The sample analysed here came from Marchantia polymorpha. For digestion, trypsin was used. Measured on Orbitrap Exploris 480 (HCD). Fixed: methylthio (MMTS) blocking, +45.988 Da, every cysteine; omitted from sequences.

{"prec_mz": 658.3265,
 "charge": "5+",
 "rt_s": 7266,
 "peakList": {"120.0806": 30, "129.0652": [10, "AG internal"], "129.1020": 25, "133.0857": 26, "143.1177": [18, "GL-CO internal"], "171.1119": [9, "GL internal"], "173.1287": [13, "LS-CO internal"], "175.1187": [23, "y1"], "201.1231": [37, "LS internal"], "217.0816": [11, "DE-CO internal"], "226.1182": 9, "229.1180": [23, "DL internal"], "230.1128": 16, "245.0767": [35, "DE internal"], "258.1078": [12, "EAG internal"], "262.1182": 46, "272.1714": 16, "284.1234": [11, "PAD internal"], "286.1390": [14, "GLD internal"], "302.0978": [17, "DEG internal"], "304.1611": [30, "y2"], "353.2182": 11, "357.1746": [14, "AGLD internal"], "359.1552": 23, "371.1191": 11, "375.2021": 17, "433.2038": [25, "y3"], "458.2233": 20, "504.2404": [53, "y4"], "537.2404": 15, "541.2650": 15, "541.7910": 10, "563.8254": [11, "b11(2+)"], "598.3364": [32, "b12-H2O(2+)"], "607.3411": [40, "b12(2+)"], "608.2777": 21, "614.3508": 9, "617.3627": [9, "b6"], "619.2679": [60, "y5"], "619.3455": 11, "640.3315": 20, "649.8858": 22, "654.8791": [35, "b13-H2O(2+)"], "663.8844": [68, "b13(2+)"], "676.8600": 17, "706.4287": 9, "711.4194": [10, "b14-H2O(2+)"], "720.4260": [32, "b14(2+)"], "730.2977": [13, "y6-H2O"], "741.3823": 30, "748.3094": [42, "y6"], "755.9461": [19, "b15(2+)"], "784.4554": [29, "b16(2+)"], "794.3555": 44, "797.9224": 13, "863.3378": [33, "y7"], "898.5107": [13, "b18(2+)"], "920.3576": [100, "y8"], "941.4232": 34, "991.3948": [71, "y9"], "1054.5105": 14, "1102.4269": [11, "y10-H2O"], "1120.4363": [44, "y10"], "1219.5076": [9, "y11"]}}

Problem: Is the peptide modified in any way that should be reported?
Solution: None.

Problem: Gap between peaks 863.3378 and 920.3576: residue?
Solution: The difference is 57.0198, which corresponds to glycine (G), residue mass 57.0215.

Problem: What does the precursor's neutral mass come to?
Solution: Result 3286.596 Da; calc: (m/z − 1.00728) × 5.

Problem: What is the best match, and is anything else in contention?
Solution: KATSTKPADLLSLLAGLDEGSVEAGDEDAEER - high

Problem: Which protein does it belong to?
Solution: Eukaryotic translation initiation factor 5B (AXG93_4242s1090, A0A176VVP8), residues 335 to 366 (not unique: other genes encoding it, 1).

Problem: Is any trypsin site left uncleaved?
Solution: Yes, 1; the enzyme did not cut after K1.